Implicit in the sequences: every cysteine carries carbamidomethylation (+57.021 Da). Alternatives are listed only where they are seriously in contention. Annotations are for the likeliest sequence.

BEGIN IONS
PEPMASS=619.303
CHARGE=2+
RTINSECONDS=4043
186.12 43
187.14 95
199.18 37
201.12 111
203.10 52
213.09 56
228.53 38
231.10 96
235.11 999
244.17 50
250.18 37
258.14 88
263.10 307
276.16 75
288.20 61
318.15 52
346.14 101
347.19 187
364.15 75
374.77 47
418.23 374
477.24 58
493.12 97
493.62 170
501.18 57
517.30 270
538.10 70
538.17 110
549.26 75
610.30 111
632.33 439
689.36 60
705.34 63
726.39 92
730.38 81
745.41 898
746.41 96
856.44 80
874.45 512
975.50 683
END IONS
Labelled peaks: y2 +EK at 276.16, y3 +A at 347.19, y4 +A at 418.23, y5 +V at 517.30, y6 +D at 632.33, y7 +L at 745.41, y8 +E at 874.45, y9 +T at 975.50, b2 +DF at 263.10, b3 +T at 364.15, y2-H2O at 258.14, y8-H2O at 856.44, b3-H2O at 346.14, a2 at 235.11, parent-H2O++ at 610.30, int(TE-CO) at 203.10, int(TE-H2O) at 213.09, int(TE) at 231.10
Ranked matches:
* DFTELDVAAEK - very high, 99%
Chemical formula: C54H84N12O21; Theoretical neutral mass: 1236.5874 Da; Explained intensity: 77%; Taxon: Homo sapiens

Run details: Sample species: Homo sapiens. Sample conditions: material: exosomes (extracellular vesicles) from AML blasts; clinical group: acute myeloid leukemia; method: LC-MS/MS, Q Exactive. Dissociation method: HCD.